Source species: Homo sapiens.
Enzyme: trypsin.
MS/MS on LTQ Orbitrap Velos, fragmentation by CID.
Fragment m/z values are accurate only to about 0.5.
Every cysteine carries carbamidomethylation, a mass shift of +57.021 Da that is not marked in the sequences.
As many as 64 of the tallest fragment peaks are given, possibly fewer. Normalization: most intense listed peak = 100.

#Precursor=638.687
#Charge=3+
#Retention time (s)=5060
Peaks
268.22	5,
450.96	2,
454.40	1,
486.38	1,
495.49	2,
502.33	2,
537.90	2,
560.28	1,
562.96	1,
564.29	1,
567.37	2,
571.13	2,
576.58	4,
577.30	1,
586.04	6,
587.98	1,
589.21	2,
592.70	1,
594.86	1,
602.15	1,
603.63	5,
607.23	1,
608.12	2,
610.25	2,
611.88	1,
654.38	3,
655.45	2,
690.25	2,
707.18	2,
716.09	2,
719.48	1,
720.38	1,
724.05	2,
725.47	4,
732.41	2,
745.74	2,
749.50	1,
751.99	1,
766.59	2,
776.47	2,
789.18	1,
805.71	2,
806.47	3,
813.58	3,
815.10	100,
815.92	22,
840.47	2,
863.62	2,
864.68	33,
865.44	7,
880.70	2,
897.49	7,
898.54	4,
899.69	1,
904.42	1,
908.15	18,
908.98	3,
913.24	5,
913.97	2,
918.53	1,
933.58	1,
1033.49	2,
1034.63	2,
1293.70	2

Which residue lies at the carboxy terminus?
Lysine (K).

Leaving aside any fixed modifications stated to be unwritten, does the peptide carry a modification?
Yes - a heavy SILAC label on K19.

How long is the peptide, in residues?
Number of residues: 19.

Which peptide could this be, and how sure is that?
VSVPTHPEAVGDASLTVVK(+8.01) [high, 99%]

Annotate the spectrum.
y16^2 = 815.10; y17^2 = 864.68; y18^2 = 908.15; y9 = 897.49; b3-18 = 268.22; y9 iso1 = 898.54; y7 = 725.47; y6 = 654.38; y14^2 = 716.09

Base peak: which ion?
m/z 815.10 is due to y16^2, that is, the last 16 residues (PTHPEAVGDASLTVVK), charge 2+.

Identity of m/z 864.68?
The peak at m/z 864.68 comes from y17^2, that is, the last 17 residues (VPTHPEAVGDASLTVVK), charge 2+.

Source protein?
Versican core protein (VCAN, P13611), residues 101 to 119.

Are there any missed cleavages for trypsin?
Missed sites: 0.